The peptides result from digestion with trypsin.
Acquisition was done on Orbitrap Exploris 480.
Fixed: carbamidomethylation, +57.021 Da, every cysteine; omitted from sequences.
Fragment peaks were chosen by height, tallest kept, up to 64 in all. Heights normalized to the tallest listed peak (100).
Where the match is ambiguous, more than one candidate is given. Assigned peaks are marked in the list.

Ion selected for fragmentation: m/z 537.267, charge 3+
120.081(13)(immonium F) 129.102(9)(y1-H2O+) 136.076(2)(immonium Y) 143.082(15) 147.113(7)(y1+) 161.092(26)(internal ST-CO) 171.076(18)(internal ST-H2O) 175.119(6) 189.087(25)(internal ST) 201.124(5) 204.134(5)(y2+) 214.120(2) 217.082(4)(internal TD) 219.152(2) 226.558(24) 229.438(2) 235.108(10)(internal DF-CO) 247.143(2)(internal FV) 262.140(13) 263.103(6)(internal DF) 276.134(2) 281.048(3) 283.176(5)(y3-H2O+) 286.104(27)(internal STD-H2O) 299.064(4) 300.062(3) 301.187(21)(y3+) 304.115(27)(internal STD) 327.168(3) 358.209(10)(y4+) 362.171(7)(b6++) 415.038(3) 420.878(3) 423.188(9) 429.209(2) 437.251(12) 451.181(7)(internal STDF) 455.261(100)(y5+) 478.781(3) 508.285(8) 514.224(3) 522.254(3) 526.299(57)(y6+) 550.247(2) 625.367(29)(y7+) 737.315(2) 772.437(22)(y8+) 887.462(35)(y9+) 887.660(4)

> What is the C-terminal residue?
The residue is lysine (K).

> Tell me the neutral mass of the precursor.
That works out to 1608.779 Da: (m/z − 1.00728) × 3.

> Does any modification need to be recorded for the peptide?
No, nothing to report.

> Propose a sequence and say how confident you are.
- DQYKSTDFVAPGPGK	confident, 99%

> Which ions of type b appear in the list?
b6.